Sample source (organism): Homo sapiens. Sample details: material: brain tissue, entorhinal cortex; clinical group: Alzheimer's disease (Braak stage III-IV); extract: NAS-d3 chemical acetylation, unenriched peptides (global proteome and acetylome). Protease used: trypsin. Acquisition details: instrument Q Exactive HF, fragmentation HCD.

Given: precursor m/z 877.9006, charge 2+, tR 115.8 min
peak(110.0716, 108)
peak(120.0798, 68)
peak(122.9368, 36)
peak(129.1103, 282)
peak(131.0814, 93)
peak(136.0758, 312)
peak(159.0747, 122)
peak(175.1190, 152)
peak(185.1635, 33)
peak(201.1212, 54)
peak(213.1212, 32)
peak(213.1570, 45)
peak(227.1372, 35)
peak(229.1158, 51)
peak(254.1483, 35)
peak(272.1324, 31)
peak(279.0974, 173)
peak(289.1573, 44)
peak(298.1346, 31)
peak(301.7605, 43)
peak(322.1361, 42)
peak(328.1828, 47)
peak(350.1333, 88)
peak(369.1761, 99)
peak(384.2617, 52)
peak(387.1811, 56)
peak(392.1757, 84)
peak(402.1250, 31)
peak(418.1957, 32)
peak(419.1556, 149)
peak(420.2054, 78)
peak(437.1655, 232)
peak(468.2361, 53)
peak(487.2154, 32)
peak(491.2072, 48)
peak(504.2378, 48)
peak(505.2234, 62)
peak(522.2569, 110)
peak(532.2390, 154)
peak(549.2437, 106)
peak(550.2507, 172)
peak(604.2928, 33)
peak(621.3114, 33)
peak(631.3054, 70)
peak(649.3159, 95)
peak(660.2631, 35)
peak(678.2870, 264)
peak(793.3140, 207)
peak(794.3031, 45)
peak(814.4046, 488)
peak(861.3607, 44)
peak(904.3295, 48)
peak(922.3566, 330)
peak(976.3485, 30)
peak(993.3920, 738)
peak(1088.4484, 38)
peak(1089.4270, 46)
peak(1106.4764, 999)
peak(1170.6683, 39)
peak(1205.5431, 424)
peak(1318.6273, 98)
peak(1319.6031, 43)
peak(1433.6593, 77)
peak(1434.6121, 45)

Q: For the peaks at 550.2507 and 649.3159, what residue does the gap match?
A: gap=99.0652; residue=valine (V); residue mass=99.0684

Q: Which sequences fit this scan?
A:
1. SAYDLVLAEDEEMNR (0.99)

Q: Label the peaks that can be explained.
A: 131.0814 is a2; 136.0758 is imm. Y; 159.0747 is b2; 175.1190 is y1; 201.1212 is int(DL-CO); 229.1158 is int(DL); 272.1324 is y2-NH3; 279.0974 is int(YD); 289.1573 is y2; 322.1361 is b3; 350.1333 is int(AYD); 419.1556 is b4-H2O; 420.2054 is y3; 437.1655 is b4; 522.2569 is a5; 532.2390 is b5-H2O; 549.2437 is y4; 550.2507 is b5; 631.3054 is b6-H2O; 649.3159 is b6; 678.2870 is y5; 793.3140 is y6; 922.3566 is y7; 993.3920 is y8; 1106.4764 is y9; 1205.5431 is y10; 1318.6273 is y11; 1433.6593 is y12

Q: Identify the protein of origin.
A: Guanine nucleotide-binding protein G(i) subunit alpha-2 (GNAI2, P04899), residues 229 to 243.

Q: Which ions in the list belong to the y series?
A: y1, y2, y3, y4, y5, y6, y7, y8, y9, y10, y11 and y12.

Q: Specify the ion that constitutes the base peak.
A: Ion y9 is the peak at m/z 1106.4764: the last 9 residues (LAEDEEMNR), charge 1+.

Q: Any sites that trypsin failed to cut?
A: The peptide contains none.